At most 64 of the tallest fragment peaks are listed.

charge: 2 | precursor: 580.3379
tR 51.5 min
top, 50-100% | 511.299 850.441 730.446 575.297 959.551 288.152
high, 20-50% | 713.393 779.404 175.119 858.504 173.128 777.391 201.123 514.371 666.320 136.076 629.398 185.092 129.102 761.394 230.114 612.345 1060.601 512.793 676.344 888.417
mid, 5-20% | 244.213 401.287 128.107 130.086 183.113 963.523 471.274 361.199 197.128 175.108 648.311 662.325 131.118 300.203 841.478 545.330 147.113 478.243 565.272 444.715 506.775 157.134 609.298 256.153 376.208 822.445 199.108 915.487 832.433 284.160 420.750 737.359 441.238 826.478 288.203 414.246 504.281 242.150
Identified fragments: y1 +R 175.119; y2 +I 288.203; y3 +L 401.287; y4 +I 514.371; y5 +D 629.398; y6 +T 730.446; y7 +Q 858.504; y8 +T 959.551; y9 +T 1060.601; b2 +VT 201.123; y7-NH3 841.478; y7-H2O 2+ 420.750; y8-H2O 2+ 471.274; b2-H2O 183.113; b3-H2O 284.160; a2 173.128
Interpretation: VTTQTDILIR (firm)
Molecular formula: C50H90N14O17; Backbone bonds with an ion: 9 of 9; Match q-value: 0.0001

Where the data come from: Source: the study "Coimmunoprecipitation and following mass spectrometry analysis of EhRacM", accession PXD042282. organism=Entamoeba histolytica HM-1:IMSS. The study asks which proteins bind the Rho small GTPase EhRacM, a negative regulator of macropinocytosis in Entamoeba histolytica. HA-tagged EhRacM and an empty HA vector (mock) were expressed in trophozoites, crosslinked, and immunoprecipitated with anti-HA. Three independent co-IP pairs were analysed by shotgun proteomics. Recorded for this sample: strain: HM-1:IMSS; material: trophozoites; genotype: HA-EhRacM overexpression; treatment: DSP crosslinking; medium: BIS medium; extract: anti-HA co-immunoprecipitation eluate. The digestion used trypsin. Mass spectrometer used: Orbitrap Fusion Lumos.